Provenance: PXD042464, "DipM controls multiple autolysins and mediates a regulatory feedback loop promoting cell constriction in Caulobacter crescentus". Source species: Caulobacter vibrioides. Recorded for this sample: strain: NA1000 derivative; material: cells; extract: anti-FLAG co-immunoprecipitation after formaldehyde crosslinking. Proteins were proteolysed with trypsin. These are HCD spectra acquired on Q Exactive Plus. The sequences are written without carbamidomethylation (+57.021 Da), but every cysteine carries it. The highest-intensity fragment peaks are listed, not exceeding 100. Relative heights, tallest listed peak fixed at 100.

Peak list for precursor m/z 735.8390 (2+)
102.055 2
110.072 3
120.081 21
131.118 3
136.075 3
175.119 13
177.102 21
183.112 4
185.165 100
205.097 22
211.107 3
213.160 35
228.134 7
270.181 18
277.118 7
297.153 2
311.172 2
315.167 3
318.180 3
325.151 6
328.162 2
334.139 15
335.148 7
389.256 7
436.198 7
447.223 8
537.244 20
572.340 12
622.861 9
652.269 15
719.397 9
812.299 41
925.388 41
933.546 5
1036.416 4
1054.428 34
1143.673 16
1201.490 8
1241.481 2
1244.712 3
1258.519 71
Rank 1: VIGFELCDTTCR
Probability correct: 99%
Molecular formula: C61H99N17O21S2
Error: -0.6 ppm
Cleavages seen: 10 of 11
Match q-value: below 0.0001
From protein: Sialic acid-specific 9-O-acetylesterase (CCNA_03151, A0A0H3CCH7)
Location: 577-588
Protein's organism: Caulobacter vibrioides
Measured neutral mass: 1469.663 Da
Residues the ladder does not order: V1-I2
Assigned peaks:
102.055 imm(E)
120.081 imm(F)
175.119 y1
177.102 internal GF-CO
185.165 a2
205.097 internal GF
213.160 b2
270.181 b3
277.118 internal FE
318.180 internal IGF
334.139 internal GFE
335.148 y2
436.198 y3
447.223 internal IGFE
537.244 y4
652.269 y5
812.299 y6
925.388 y7
1036.416 y8-H2O
1054.428 y8
1201.490 y9
1241.481 y10-NH3
1258.519 y10